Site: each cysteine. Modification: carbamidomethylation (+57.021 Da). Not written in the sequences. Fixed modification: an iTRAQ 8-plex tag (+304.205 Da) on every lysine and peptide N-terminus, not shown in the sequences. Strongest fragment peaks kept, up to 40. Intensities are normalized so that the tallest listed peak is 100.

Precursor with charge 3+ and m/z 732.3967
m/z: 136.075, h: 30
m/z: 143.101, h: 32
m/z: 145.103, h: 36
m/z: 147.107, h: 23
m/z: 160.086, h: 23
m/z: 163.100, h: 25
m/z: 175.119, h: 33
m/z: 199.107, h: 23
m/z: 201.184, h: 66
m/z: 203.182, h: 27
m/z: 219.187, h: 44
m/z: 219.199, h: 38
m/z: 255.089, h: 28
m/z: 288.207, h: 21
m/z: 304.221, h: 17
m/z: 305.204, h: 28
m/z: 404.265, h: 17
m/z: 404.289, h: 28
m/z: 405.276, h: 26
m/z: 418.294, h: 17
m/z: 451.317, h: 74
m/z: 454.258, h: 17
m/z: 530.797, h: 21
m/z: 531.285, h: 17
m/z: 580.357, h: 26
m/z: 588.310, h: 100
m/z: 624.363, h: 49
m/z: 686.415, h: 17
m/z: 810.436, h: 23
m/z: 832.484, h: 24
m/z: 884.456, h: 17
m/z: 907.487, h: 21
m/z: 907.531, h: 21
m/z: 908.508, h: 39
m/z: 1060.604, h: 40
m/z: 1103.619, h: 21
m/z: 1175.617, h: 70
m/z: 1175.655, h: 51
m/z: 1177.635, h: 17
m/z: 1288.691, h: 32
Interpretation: RLEELDDLPTEEK 98%
Chemical formula: C81[13C]14H159N23[15N]2O33; Explained intensity: 36%; Backbone bonds with an ion: 7 of 12; Protein: fructose-bisphosphatase (Ahy_B03g063337, A0A444ZWW0); Protein positions: 139-151; Taxon: Arachis hypogaea; Precursor neutral mass: 2194.168 Da
Explained peaks:
588.310  b7++
451.317  y1
1175.617  b7
1060.604  b6
1288.691  b8
580.357  y2
832.484  b4
810.436  y4
907.487  y5
530.797  b6++
454.258  y5++
686.415  b3-NH3

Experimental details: The biological source of the sample is Arachis hypogaea. Conditions of this sample: run type: fraction series; material: shell; extract: high-pH reversed-phase peptide fraction; itraq channels: mixed treatment conditions. Enzyme used for proteolysis: trypsin. The data come from TripleTOF 5600.